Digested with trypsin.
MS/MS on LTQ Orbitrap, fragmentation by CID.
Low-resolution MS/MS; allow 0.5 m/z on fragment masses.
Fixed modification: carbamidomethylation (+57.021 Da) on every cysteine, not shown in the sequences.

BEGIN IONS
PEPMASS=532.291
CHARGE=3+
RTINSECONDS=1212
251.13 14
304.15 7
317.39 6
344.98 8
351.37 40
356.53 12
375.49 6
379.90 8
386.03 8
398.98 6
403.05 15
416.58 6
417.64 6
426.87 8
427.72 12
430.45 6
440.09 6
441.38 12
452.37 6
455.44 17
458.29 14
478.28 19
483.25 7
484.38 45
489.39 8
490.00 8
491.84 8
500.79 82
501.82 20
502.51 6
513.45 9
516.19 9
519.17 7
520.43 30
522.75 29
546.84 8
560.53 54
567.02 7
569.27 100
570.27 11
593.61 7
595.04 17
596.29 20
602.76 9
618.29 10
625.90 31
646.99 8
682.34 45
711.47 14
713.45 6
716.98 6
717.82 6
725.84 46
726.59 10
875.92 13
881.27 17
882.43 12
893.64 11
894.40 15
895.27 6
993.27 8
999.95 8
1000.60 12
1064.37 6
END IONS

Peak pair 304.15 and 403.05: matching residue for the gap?
The residue mass of valine (V) is 99.07, which matches the gap of 98.90.

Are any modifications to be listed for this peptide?
No, none to report.

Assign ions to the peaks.
ion	m/z
y2	304.15
y3	403.05
y6^2+	351.37
y8^2+	452.37
y9	1000.60
y9^2+	500.79
y10^2+	569.27
y10^3+	379.90
y11^2+	625.90
y11^3+	417.64
y12^2+	682.34
y12^3+	455.44
y13^2+	725.84
y13^3+	484.38
y14^3+	513.45
b4	344.98
b5	458.29
b6	595.04
b9	894.40
b10	993.27
b11	1064.37
y3-17	386.03
y9-18^2+	491.84
y13-18^2+	716.98
b5-18	440.09
b9 M+1	895.27

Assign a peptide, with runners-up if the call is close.
GSSLLHPSDVAKVER, 0.99

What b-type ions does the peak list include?
b4, b5, b6, b9, b10 and b11.

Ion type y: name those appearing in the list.
y2, y3, y6, y8, y9, y10, y11, y12, y13 and y14.

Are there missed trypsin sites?
1, on the C-terminal side of K12.